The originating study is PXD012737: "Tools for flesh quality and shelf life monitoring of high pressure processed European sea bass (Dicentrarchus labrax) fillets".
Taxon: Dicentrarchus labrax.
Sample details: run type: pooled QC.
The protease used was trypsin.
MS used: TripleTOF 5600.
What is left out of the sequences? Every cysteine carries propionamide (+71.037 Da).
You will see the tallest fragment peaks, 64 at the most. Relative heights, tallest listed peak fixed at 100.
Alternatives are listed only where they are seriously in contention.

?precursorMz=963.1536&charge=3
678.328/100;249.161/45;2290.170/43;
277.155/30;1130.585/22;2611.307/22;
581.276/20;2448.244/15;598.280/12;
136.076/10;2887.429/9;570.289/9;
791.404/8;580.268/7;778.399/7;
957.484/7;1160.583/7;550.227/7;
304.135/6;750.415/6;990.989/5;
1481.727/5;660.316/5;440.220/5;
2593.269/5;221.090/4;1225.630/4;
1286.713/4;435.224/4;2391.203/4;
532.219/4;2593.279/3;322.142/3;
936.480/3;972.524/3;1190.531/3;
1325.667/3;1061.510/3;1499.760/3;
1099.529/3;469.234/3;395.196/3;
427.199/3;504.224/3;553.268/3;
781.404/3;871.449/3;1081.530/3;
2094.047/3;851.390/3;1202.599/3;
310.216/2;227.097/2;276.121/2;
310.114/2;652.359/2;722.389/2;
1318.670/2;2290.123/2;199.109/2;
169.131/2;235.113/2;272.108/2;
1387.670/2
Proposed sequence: YLYGTPVITTEHPEGVPEIIPPCYK (high, 90%)
Mods: only the fixed ones
Chemical formula: C135H203N29O39S
Precursor error: -4.3 ppm
Explained intensity: 75%
Bond coverage: 10 of 24
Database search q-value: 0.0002
From protein: Alpha-2-macroglobulin (LOC127362165, A0A8P4G730)
Position in protein: 272-296
Explained peaks: 136.076: imm Y | 199.109: int(TP) | 221.090: int(YG) | 249.161: a2+ | 272.108: int(PC) | 277.155: b2+ | 322.142: int(YGT) | 435.224: int(LYGT) | 440.220: b3+ | 532.219: int(PPCY) | 570.289: a5+ | 580.268: b5-H2O+ | 581.276: y4+ | 598.280: b5+ | 678.328: y5+ | 791.404: y6+ | 957.484: p-NH3+++ | 990.989: y17++ | 1130.585: y9+ | 2094.047: y18+ | 2290.170: y20+ | 2391.203: y21+ | 2448.244: y22+ | 2593.279: y23-H2O+ | 2611.307: y23+